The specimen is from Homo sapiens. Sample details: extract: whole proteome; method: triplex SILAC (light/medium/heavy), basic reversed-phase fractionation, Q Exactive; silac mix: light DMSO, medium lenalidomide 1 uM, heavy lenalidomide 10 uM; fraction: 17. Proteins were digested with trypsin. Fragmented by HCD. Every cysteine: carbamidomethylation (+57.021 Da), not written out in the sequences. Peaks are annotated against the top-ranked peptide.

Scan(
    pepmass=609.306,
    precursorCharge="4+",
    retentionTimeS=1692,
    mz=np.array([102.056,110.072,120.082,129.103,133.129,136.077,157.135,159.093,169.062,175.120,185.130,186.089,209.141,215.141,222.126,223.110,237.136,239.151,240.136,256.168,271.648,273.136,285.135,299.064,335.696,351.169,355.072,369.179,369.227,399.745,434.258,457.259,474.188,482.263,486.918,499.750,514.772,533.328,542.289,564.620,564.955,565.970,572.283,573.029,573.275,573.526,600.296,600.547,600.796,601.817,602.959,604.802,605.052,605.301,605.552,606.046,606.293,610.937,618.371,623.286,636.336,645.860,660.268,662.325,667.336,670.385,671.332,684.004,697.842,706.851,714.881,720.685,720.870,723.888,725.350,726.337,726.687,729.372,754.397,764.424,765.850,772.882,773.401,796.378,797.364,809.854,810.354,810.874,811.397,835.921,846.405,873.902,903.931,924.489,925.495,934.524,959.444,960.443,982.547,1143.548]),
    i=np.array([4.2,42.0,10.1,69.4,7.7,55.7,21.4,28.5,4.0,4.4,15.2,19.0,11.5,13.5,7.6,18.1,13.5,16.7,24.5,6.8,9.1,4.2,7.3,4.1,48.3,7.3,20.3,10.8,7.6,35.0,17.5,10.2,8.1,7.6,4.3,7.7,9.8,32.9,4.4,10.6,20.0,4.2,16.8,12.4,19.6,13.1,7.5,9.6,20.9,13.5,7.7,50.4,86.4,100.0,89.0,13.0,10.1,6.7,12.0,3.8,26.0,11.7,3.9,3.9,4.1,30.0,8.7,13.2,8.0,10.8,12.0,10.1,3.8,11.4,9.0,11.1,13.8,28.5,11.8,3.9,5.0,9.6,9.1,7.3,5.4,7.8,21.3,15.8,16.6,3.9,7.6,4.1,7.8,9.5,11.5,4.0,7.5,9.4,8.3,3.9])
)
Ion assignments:
434.258: y3
533.328: y4
670.385: y5
335.696: y5^2
399.745: y6^2
457.259: y7^2
514.772: y8^2
1143.548: y9
572.283: y9^2
636.336: y10^2
729.372: y11^2
564.620: y13^3
903.931: y14^2
602.959: y14^3
726.687: y17^3
129.103: y1-H2O
720.870: y11-NH3^2
239.151: b2-H2O
240.136: b2-NH3
369.179: b3-NH3
482.263: b4-NH3
725.350: b6-H2O
726.337: b6-NH3
796.378: b7-H2O
797.364: b7-NH3
959.444: b8-H2O
960.443: b8-NH3
573.275: b9-H2O^2
809.854: b13-H2O^2
810.354: b13-NH3^2
873.902: b14-H2O^2
604.802: parent-H2O^4
605.052: parent-NH3^4
209.141: int. HV-CO
237.136: int. HV
474.188: int. KDDD
102.056: imm E
110.072: imm H
136.077: imm Y
159.093: imm W
564.955: y13^3 isotope
605.301: parent-NH3^4 isotope
605.552: parent-NH3^4 2nd isotope
Plausible peptides:
- QKELEDAYWKDDDKHVMRK, firm, 99%
Modifications: none
Chemical formula: C106H164N30O34S
Calculated monoisotopic mass: 2433.1747 Da
Protein's organism: Homo sapiens
Measured neutral mass: 2433.195 Da